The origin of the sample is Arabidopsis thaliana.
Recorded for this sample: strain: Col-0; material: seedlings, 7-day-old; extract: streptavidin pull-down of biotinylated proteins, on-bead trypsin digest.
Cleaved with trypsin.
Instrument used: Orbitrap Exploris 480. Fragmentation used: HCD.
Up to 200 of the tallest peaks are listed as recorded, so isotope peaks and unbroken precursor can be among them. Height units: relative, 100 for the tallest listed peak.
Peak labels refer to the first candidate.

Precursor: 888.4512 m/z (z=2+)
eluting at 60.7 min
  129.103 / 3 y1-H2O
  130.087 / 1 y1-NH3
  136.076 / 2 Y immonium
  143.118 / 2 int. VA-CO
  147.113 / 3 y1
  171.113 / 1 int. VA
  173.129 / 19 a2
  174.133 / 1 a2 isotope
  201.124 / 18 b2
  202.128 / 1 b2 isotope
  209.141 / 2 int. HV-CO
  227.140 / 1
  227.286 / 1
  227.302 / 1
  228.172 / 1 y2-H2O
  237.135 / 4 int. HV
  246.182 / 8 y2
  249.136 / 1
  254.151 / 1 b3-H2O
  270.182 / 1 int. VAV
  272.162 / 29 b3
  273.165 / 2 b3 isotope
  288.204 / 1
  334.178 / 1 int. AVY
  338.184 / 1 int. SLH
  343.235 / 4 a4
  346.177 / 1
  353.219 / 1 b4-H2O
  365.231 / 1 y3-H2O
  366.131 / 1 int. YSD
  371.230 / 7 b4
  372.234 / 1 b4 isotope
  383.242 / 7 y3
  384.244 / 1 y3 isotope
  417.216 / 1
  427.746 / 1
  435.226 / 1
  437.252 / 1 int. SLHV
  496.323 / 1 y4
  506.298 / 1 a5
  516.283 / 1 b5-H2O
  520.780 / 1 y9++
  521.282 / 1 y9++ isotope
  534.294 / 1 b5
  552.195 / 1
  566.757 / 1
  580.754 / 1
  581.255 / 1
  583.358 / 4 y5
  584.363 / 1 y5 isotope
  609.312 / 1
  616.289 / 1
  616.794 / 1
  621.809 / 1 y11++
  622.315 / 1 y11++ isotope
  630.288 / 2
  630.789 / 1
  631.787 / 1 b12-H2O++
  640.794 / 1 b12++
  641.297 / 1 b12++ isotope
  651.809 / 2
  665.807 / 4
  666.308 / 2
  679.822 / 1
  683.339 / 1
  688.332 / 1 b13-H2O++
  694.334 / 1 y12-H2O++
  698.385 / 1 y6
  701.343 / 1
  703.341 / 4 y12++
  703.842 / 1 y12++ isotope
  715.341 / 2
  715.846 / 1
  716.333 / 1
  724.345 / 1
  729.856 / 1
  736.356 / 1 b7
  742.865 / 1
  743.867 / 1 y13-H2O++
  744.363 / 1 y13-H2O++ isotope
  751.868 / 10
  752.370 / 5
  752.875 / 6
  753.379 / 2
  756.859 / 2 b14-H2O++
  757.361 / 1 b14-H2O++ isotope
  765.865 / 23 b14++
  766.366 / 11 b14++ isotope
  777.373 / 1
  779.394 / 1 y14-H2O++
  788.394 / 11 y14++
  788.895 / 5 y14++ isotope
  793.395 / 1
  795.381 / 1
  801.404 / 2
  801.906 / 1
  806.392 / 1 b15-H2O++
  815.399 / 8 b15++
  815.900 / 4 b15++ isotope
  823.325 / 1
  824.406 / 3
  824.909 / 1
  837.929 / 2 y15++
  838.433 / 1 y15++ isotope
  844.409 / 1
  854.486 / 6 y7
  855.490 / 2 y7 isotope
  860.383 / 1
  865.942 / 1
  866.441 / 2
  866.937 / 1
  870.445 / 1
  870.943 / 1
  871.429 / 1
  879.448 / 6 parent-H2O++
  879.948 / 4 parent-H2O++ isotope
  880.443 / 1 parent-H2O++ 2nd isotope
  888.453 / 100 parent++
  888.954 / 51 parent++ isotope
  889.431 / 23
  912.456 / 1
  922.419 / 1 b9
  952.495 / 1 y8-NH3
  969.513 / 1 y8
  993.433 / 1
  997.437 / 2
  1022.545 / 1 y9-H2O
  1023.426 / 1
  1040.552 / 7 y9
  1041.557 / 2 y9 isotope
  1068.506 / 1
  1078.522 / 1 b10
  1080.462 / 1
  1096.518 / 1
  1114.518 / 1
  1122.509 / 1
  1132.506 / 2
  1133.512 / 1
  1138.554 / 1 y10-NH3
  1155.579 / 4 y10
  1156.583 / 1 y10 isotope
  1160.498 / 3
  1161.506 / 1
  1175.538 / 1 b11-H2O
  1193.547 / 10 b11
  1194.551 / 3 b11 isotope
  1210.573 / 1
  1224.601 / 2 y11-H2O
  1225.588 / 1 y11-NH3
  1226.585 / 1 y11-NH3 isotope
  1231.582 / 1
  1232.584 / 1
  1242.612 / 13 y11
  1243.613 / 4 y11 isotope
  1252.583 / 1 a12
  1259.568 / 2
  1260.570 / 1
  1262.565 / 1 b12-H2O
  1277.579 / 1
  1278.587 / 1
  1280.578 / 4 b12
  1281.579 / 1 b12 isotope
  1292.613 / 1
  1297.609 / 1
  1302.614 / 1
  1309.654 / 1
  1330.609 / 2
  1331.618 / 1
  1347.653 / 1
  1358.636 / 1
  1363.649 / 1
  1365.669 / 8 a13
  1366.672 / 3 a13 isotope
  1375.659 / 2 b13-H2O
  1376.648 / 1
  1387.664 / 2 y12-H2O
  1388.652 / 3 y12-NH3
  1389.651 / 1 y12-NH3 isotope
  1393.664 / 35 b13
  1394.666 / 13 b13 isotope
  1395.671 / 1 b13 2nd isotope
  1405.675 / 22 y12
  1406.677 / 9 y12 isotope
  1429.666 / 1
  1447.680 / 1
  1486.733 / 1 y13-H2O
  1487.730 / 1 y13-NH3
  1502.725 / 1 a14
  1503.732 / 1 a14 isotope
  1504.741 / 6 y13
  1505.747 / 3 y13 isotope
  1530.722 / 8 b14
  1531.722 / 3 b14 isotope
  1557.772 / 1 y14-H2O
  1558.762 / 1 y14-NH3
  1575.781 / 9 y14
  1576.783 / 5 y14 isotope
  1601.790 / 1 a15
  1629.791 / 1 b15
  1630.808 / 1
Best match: TVAVYSDADRDSLHVK (prob. 0.99)
Precursor error: +1.6 ppm
Share of listed intensity explained: 83%
Peptide ends: one end was not made by the enzyme
Residues the ladder does not order: none